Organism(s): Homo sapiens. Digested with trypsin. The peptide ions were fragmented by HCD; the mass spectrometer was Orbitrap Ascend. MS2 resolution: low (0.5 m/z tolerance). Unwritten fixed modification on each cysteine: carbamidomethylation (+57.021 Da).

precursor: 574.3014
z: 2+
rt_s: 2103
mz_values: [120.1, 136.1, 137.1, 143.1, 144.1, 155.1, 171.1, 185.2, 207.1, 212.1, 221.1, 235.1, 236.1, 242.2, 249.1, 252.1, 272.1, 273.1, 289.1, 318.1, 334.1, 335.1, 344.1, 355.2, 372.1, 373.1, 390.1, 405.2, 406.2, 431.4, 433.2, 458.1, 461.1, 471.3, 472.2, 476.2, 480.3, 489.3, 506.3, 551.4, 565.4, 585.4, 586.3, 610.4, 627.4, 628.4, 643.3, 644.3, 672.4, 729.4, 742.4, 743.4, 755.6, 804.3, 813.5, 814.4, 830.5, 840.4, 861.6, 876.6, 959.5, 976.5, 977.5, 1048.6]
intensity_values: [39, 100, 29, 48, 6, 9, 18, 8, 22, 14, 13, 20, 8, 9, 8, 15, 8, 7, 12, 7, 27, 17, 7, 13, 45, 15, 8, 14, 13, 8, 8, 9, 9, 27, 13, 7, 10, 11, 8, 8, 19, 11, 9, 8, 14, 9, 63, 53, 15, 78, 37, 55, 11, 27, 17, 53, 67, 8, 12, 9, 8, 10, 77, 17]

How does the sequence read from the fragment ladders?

A neutral mass of 1146.588 Da follows from the precursor at m/z 574.3014 with charge 2+.

y series, reading in from the C-terminus, initial value water plus a proton (19.018):
y ion 185.2: +166.2 = residues left unassigned
y ion 242.2: +57.0 = G
y ion 355.2: +113.0 = L/I
y ion 585.4: +230.2 = perhaps D + D, or E + T, or M + V (order unknown)
y ion 672.4: +87.0 = S
y ion 729.4: +57.0 = G
y ion 830.5: +101.1 = T
y ion 977.5: +147.0 = F
y ion 1048.6: +71.1 = A
Intact peptide (MH+) less the final y ion: 99.0 = V

From a start of one proton (1.007), the b ions read from the N-terminal end:
b2 171.1: +170.1 = perhaps A + V, or G + L/I (order unknown)
b3 318.1: +147.0 = F
b5 476.2: +158.1 = perhaps A + S, or G + T (order unknown)

What the steps support is VAFTGS[230.2]LG[166.2]; they leave the rest open. L stands for leucine or isoleucine, which have the same mass.

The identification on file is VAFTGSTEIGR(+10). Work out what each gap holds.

TE accounts for the 230.2 gap (calc. 230.090).
R(+10) accounts for the 166.2 gap (calc. 166.109).
The peptide's calculated mass is 1146.591 Da.

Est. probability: 0.99
Annotated peaks: 120.1 = imm. F, 143.1 = a2, 171.1 = b2, 185.2 = y1, 242.2 = y2, 318.1 = b3, 355.2 = y3, 476.2 = b5, 489.3 = y9 2+, 565.4 = parent-H2O 2+, 585.4 = y5, 672.4 = y6, 729.4 = y7, 830.5 = y8, 959.5 = y9-H2O, 977.5 = y9, 1048.6 = y10